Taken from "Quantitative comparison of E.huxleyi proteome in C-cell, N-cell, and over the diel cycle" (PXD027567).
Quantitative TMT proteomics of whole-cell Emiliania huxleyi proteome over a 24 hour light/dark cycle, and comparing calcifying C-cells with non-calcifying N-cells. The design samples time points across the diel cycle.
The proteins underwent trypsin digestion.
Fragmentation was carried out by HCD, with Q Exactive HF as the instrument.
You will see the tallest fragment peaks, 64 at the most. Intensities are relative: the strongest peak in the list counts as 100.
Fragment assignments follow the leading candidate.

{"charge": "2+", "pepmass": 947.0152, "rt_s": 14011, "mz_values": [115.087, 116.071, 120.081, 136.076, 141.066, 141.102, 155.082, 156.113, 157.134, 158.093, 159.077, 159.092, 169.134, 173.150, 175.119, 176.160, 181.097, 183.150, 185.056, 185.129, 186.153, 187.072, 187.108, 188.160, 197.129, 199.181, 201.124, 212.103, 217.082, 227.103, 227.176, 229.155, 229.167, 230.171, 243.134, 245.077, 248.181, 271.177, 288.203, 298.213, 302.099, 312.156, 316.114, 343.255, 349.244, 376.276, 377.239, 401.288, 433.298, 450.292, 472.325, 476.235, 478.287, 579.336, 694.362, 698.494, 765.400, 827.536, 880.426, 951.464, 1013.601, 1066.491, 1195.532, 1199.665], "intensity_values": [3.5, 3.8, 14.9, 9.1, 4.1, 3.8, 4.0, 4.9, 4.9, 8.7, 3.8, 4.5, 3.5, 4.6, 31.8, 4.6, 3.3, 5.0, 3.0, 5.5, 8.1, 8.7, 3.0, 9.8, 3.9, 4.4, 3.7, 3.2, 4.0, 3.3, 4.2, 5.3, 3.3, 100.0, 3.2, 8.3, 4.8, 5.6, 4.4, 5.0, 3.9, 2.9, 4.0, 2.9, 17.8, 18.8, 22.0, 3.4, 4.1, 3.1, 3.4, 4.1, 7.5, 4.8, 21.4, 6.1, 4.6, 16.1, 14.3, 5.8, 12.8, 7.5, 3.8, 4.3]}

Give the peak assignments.
230.17  tag ion
175.12  y1
377.24  b1
694.36  b4
349.24  a1
827.54  y7
120.08  F immonium
880.43  b6
1013.60  y9
187.07  int DA
158.09  y1-NH3
245.08  int DE
1066.49  b8
478.29  b2
698.49  y6
951.46  b7
271.18  y2-NH3
185.13  int LA
298.21  int LLA
157.13  int LA-CO
579.34  b3
765.40  b5
199.18  int LL-CO
288.20  y2
1199.67  y11
227.18  int LL
217.08  int TD
316.11  int ADE
302.10  int DAD
1195.53  b9
159.08  int DA-CO
401.29  y3
472.33  y4
243.13  int EL
450.29  a2

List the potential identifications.
[TMT6plex]-FTTDADADELLALLR
Chance of being right: 99%